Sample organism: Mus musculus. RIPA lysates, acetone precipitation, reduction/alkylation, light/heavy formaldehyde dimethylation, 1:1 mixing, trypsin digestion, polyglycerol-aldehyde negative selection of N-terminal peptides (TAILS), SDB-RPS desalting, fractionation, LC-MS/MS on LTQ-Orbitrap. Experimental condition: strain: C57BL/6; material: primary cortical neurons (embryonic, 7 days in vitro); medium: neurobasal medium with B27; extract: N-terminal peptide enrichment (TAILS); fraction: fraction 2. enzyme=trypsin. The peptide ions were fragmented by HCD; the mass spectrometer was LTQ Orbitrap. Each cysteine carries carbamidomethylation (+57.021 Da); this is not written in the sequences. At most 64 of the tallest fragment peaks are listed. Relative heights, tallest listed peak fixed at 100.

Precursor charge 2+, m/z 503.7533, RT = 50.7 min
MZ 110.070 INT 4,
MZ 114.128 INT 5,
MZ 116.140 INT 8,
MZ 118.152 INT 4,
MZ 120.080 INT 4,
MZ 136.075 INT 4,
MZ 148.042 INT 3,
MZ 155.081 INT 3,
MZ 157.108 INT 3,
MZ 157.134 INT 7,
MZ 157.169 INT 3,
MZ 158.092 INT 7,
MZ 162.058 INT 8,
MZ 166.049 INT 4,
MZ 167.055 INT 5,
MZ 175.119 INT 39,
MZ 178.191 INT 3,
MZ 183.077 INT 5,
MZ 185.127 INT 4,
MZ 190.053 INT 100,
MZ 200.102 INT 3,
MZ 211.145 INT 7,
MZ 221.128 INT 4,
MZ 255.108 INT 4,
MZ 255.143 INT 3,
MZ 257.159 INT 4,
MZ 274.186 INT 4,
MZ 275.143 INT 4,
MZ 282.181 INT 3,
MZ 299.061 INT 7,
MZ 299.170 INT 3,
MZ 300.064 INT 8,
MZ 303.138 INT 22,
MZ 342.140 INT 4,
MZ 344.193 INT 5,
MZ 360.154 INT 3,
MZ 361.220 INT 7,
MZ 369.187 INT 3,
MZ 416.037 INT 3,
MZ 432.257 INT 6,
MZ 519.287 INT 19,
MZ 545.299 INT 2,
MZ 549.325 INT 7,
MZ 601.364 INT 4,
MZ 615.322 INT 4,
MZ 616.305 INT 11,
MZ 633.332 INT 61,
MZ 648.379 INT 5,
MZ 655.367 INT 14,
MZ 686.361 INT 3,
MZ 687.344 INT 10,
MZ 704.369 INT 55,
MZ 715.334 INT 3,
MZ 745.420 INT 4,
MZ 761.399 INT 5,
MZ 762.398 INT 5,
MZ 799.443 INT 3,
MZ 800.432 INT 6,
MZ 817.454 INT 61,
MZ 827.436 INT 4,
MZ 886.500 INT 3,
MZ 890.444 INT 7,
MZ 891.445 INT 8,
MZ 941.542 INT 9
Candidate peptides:
1) (+42.01)-M(+15.99)LANSASVR, very strong
PTMs: acetylation on the N-terminus and oxidation on M1
Formula: C40H71N13O15S
Bond coverage: 8 of 8
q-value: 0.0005
Protein: Dihydropyrimidinase-related protein 5 (Dpysl5, Q9EQF6)
Protein's organism: Mus musculus
Residues whose order the peaks leave open: none
Ion assignments:
- 157.108: y1-H2O
- 157.134: internal-LA-CO
- 158.092: y1-NH3
- 162.058: a1
- 175.119: y1
- 185.127: internal-LA
- 190.053: b1
- 257.159: y2-NH3
- 274.186: y2
- 275.143: a2
- 299.170: internal-LAN
- 303.138: b2
- 344.193: y3-NH3
- 360.154: internal-NSAS
- 361.220: y3
- 432.257: y4
- 519.287: y5
- 615.322: y6-H2O
- 616.305: y6-NH3
- 633.332: y6
- 686.361: y7-H2O
- 687.344: y7-NH3
- 704.369: y7
- 799.443: y8-H2O
- 800.432: y8-NH3
- 817.454: y8